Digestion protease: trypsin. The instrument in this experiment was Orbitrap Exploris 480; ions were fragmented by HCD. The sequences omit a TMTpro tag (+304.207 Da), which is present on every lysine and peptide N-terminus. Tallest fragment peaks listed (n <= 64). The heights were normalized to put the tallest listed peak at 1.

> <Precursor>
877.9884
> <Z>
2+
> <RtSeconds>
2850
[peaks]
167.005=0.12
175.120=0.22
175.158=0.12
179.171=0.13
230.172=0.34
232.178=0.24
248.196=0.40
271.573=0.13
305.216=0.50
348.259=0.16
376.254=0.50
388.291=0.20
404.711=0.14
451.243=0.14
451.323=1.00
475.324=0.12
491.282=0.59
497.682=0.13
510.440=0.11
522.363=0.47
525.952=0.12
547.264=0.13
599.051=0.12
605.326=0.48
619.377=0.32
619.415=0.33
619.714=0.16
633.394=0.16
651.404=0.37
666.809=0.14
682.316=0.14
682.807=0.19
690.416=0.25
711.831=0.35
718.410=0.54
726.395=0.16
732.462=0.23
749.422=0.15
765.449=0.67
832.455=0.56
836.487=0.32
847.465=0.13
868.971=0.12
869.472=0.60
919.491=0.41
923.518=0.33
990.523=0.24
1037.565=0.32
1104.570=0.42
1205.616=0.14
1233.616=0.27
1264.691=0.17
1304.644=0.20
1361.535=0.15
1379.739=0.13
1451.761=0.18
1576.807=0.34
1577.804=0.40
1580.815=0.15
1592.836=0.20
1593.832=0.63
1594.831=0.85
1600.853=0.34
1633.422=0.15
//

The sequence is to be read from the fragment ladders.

The precursor at m/z 877.9884 with charge 2+ has a neutral mass of 1753.962 Da.

y series from the C-terminal end, starting value H2O + H+ (19.018):
y1 451.323: +432.305 = K(+304.21)
y2 522.363: +71.040 = A
y3 651.404: +129.041 = E
y4 765.449: +114.045 = N
y5 836.487: +71.038 = A
y6 923.518: +87.031 = S
y7 1037.565: +114.047 = N
y9 1264.691: +227.126 = a gap that fits A + R, or L/I + N, or Q + V (order open)
Last y ion to whole peptide (MH+): 490.28 = a gap that fits W, or A + D, or E + G, after taking off the terminal +304.21 (order open)

b ions read from the N-terminal end; the starting point is a proton (1.007):
b1 376.254: +375.247 = A with the terminal +304.21
b2 491.282: +115.028 = D
b3 605.326: +114.044 = N
b4 718.410: +113.084 = L/I
b5 832.455: +114.045 = N
b6 919.491: +87.036 = S
b7 990.523: +71.032 = A
b8 1104.570: +114.047 = N
b9 1233.616: +129.046 = E
b10 1304.644: +71.028 = A
Last b ion to MH+ minus water: 432.31 = K(+304.21)

For the matched peptide, ADNLNSANEAK, the calculated mass is 1753.946 Da. The ladders do not distinguish L from I.

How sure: 0.99
Annotation:
* 451.323 = y1
* 522.363 = y2
* 651.404 = y3
* 765.449 = y4
* 836.487 = y5
* 923.518 = y6
* 1037.565 = y7
* 1264.691 = y9
* 376.254 = b1
* 491.282 = b2
* 605.326 = b3
* 718.410 = b4
* 832.455 = b5
* 919.491 = b6
* 990.523 = b7
* 1104.570 = b8
* 1233.616 = b9
* 1304.644 = b10
* 633.394 = y3-H2O
* 348.259 = a1
* 690.416 = a4
* 1205.616 = a9
* 869.472 = prec-NH3++
* 305.216 = intact tag